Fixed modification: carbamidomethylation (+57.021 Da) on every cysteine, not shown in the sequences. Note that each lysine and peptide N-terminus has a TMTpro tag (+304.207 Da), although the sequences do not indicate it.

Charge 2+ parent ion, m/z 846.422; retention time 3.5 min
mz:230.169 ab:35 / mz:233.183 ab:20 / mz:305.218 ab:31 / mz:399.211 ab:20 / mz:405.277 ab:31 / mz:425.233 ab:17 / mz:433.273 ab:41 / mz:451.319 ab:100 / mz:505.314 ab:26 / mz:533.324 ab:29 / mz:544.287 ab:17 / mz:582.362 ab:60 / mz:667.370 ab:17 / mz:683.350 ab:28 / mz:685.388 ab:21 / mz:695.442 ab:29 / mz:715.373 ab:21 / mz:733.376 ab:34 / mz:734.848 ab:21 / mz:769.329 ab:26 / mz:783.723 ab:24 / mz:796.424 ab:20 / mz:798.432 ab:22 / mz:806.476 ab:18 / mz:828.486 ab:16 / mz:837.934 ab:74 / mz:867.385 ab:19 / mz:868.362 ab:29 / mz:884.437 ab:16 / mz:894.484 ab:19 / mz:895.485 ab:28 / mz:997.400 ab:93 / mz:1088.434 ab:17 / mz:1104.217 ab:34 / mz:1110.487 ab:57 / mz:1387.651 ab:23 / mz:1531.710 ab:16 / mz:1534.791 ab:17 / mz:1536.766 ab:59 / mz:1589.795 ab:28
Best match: QCCDEIMK (0.99)
Mods: only the fixed ones
Explained intensity: 37%
Bond coverage: 5 of 7
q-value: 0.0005
Protein: Rhotekin (RTKN, Q9BST9)
Position in protein: 423-430
Fragment matches:
- 405.277: a1
- 433.273: b1
- 451.319: y1
- 582.362: y2
- 695.442: y3
- 806.476: y4-H2O
- 868.362: b4
- 997.400: b5
- 1110.487: b6

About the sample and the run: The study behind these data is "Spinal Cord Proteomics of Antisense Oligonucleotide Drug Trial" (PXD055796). The sample analysed here came from Homo sapiens. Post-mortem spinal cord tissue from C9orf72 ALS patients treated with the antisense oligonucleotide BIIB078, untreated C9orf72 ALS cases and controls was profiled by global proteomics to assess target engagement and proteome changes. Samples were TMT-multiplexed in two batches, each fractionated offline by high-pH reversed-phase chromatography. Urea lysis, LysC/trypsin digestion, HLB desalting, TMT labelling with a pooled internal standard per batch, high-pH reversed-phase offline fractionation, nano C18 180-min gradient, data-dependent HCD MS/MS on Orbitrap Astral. The sample: run type: fraction series; material: spinal cord tissue; extract: high-pH reversed-phase peptide fraction; fraction: 60. Proteolytic enzyme: trypsin. Setup: Orbitrap Astral, HCD.